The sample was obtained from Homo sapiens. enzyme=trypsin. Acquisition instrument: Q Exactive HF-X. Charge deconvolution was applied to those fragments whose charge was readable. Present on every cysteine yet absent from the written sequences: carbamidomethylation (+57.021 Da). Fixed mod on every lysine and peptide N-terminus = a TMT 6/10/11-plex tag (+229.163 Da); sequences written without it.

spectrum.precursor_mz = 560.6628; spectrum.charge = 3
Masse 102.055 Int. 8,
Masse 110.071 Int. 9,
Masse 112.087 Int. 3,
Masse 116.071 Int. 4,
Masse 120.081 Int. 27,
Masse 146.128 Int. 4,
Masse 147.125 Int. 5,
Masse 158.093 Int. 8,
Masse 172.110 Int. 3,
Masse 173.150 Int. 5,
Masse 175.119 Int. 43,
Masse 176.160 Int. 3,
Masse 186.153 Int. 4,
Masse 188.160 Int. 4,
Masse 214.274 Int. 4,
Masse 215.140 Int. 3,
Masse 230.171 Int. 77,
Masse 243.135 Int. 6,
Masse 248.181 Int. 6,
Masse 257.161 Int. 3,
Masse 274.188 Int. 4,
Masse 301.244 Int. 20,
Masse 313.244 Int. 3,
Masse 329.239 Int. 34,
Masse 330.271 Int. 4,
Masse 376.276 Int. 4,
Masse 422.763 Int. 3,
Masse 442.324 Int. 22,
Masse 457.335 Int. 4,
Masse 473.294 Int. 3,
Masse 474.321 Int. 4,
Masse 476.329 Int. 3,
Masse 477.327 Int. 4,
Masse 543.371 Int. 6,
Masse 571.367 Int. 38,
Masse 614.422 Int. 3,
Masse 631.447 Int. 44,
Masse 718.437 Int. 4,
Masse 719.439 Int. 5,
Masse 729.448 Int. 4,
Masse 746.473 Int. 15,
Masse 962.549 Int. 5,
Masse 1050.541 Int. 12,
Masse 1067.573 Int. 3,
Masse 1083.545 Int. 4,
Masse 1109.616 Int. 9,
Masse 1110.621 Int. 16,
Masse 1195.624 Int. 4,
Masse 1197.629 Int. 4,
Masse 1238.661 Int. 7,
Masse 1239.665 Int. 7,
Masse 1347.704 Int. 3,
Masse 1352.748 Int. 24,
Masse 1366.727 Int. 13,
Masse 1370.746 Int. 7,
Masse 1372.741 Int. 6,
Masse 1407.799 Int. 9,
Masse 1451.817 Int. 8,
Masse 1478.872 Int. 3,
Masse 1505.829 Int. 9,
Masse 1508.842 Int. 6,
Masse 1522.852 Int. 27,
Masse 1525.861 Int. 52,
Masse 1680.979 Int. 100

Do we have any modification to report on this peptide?
No, nothing to report.

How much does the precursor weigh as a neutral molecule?
In daltons, 1678.967, from (m/z − 1.00728) × 3.

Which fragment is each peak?
imm. E (102.055), imm. R-NH3 (112.087), imm. F (120.081), y1-NH3 (158.093), y1 (175.119), intact tag (230.171), y2-NH3 (257.161), y2 (274.188), a1 (301.244), b1 (329.239), b2 (442.324), a3 (543.371), b3 (571.367), y3-NH3 (614.422), y3 (631.447), b4 (718.437), y4-NH3 (729.448), y4 (746.473), y6 (962.549), y7 (1109.616), y8 (1238.661), y8 13C (1239.665)

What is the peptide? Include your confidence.
VIEFSEDKVR [near certain]

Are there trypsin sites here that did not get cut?
1, namely after K8.

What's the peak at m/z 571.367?
The peak at m/z 571.367 is assigned to b3, which represents the first 3 residues (VIE), charge 1+.

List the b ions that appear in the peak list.
b1, b2, b3 and b4.

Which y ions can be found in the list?
y1, y2, y3, y4, y6, y7 and y8.